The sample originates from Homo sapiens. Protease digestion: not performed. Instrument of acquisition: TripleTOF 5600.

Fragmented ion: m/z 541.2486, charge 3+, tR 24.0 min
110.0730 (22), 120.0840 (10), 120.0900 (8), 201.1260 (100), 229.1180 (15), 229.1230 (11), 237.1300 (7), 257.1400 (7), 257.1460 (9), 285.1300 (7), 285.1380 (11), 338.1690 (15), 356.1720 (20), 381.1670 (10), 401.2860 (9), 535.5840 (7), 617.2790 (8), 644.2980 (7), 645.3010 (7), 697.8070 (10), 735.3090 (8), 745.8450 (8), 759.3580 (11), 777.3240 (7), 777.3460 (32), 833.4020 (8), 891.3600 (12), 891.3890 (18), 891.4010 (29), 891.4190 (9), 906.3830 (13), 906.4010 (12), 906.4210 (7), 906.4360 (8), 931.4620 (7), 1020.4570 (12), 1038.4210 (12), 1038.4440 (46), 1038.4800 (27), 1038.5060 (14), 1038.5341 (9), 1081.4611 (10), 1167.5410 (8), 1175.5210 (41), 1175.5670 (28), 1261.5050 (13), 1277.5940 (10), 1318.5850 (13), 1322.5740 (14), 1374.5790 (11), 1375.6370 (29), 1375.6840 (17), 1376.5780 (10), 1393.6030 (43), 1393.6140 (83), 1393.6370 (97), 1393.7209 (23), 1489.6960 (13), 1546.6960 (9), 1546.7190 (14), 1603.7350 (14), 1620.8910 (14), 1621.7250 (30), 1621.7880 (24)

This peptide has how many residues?
14 residues in total.

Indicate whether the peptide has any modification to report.
No, there is none to report.

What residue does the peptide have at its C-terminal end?
It is glycine (G).

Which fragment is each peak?
777.3460: y7 | 891.4010: y8 +N | 1038.4800: y9 +F | 1175.5210: y10 +H | 1322.5740: y11 +F | 1393.6370: y12 +A | 229.1180: b2 +DI | 1489.6960: b12 | 1546.6960: b13 +G | 1020.4570: y9-H2O | 1375.6370: y12-H2O | 1376.5780: y12-NH3 | 201.1260: a2 | 535.5840: precursor-NH3^3 | 356.1720: AFH internal | 645.3010: PRFED internal | 110.0730: H immonium

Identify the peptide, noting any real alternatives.
DIAFHFNPRFEDGG - confident, 99%